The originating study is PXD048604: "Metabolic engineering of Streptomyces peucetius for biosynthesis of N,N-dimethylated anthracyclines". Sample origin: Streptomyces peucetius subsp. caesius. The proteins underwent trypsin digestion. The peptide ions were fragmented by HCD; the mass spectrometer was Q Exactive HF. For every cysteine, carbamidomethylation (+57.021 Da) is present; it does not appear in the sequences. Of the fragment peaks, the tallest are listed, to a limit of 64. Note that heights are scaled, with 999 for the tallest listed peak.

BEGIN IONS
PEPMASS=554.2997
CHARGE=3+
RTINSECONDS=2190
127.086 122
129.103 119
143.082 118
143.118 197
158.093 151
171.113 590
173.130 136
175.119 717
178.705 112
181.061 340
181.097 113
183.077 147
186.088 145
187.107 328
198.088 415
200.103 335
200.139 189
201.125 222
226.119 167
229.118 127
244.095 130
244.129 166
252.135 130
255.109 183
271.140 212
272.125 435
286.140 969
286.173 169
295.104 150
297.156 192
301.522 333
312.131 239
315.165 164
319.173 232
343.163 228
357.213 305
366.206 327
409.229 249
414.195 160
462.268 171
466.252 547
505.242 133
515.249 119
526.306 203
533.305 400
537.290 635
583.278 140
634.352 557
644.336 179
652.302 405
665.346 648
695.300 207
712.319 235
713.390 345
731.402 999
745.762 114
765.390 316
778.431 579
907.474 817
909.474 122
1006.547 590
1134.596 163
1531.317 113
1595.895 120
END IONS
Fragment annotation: y1 at 175.119, y3 at 409.229, y4 at 466.252, y5 at 537.290, y6 at 665.346, y7 at 778.431, y8 at 907.474, y9 at 1006.547, y10 at 1134.596, b2 at 171.113, b3 at 286.140, y1-NH3 at 158.093, y15-H2O(2+) at 765.390, a2 at 143.118, int(AGP) at 226.119, int(AAQ) at 271.140, int(GDV) at 272.125, int(GDVA) at 343.163
Best match: LGDVAAQVEIQAGPHR
Certainty: likely
Also possible: LGDVAAQVELQAGPHR, long shot
Precursor neutral mass: 1659.877 Da